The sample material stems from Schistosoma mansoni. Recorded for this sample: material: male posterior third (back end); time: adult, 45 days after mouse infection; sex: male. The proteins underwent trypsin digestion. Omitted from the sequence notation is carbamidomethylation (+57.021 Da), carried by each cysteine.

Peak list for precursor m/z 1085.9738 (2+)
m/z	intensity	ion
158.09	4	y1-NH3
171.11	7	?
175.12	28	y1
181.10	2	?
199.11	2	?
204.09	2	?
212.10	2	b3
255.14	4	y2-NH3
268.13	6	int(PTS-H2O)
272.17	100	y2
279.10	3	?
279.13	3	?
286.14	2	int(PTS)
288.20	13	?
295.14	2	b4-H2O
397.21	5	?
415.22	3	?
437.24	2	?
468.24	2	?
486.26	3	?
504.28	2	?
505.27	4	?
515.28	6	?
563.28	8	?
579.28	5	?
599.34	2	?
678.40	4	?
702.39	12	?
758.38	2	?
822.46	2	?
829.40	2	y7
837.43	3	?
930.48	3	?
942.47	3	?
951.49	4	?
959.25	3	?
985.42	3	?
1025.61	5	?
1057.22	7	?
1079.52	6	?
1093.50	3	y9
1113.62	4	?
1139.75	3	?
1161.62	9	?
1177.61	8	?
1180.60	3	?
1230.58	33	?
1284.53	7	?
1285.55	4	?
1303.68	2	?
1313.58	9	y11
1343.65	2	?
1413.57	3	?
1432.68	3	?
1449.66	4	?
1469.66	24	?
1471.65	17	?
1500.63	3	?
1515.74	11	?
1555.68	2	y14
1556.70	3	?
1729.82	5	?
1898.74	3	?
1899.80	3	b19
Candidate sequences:
  GGPTSSEGGQGYTYTFHGDPR: 90%
Modified residues: none
Calculated monoisotopic mass: 2169.9352 Da
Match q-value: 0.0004
Order not fixed by the main ion series: G1-P3, T4-E7, G8-Q10, G11-Y12, T13-Y14, T15-D19